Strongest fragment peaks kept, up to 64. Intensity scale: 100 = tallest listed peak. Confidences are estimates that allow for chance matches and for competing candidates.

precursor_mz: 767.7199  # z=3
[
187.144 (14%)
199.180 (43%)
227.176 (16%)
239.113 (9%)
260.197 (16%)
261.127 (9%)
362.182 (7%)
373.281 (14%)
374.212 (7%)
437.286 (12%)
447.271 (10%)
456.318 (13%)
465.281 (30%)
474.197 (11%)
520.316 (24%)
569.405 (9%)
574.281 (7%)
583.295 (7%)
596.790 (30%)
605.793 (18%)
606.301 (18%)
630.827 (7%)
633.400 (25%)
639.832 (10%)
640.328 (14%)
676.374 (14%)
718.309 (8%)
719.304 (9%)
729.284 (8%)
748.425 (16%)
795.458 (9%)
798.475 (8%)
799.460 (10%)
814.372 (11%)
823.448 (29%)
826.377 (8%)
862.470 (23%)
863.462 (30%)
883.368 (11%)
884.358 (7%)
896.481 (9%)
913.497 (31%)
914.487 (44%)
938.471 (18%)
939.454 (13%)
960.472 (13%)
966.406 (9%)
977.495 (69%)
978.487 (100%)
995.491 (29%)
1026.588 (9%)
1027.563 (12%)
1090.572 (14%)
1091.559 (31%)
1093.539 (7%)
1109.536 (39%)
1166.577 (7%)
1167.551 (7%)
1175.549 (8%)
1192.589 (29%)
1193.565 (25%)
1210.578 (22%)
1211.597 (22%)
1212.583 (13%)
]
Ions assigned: 978.487 = y8; 977.495 = b9-H2O; 914.487 = y8-CH4SO; 199.180 = a2; 1109.536 = b10; 1091.559 = y9; 863.462 = y7; 465.281 = b4; 995.491 = b9; 823.448 = b7; 1193.565 = b11-NH3; 633.400 = y5; 520.316 = y4; 1210.578 = b11; 1211.597 = b11 13C; 606.301 = b11++ 13C; 938.471 = b8; 605.793 = b11++; 260.197 = y2; 227.176 = b2; 748.425 = y6; 187.144 = y3++; 373.281 = y3; 676.374 = b6; 456.318 = y4-CH4SO; 960.472 = y8-H2O; 1212.583 = b11 13C2; 437.286 = a4; 1027.563 = y9-CH4SO; 474.197 = PNFN[Deamidated] internal; 447.271 = b4-H2O; 799.460 = y7-CH4SO; 795.458 = a7; 569.405 = y5-CH4SO; 261.127 = IM[Oxidation] internal; 239.113 = TH internal; 826.377 = b15-NH3++; 374.212 = IM[Oxidation]L internal
Putative IDs: {"IITHPNFN[Deamidated]GNTLDN[Deamidated]DIM[Oxidation]LIK": 0.98}
Elemental formula: C101H161N25O34S | Precursor mass error: +0.9 ppm | Intensity explained: 73% | Backbone bonds with an ion: 15 of 19 | Order not fixed by the main ion series: T3-H4, P5-N6, I19-K20

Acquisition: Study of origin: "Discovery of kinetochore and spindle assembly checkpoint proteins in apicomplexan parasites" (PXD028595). Source species: Plasmodium berghei anka. Recorded for this sample: strain: ANKA; extract: immunoprecipitation (on-bead digest). The instrument was Q Exactive HF.